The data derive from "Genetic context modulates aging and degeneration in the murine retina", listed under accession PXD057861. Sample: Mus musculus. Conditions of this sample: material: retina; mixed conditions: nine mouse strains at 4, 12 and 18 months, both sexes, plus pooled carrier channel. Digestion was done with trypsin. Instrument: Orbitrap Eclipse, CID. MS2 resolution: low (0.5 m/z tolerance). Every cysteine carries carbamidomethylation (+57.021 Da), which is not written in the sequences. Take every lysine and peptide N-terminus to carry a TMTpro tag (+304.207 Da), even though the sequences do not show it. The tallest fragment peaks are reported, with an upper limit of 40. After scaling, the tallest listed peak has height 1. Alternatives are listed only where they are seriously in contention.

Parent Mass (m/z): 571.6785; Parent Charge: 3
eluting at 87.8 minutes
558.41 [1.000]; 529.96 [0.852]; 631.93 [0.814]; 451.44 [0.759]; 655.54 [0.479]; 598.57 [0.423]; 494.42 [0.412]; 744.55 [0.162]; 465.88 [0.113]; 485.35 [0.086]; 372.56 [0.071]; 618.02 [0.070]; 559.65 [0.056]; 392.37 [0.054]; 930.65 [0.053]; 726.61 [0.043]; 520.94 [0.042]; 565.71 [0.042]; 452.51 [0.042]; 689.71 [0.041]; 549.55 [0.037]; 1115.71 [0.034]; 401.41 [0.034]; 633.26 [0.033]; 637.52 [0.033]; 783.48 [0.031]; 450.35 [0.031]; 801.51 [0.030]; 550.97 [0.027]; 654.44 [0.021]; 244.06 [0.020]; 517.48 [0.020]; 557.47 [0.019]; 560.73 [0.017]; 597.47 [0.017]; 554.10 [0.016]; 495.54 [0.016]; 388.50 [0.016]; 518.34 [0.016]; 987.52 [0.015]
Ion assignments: 451.44 is y1 +K; 655.54 is y3 +GF; 783.48 is y5 +GA; 744.55 is b4; 801.51 is b5 +G; 401.41 is b5++; 930.65 is b6 +E; 465.88 is b6++; 494.42 is b7++ +G; 529.96 is b8++ +A; 1115.71 is b9 +G; 558.41 is b9++; 631.93 is b10++ +F; 637.52 is y3-H2O; 520.94 is b8-H2O++; 549.55 is b9-H2O++; 485.35 is y7++ or b7-H2O++; 598.57 is y2 or y9++; 452.51 is y1 13C
Interpretation: NVLIGEGAGFK
Certainty: very high, 99%
Competing matches: none found
Modified residues: only the fixed ones
Chemical formula: C66[13C]14H131N15[15N]4O21
Calculated mass: 1712.0118 Da
Precursor mass error: +1.1 ppm
Cleavages seen: 7 of 10
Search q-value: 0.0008
Source protein: Medium-chain specific acyl-CoA dehydrogenase, mitochondrial (Acadm, P45952)
Protein's organism: Mus musculus
Cleavage: one end was not made by the enzyme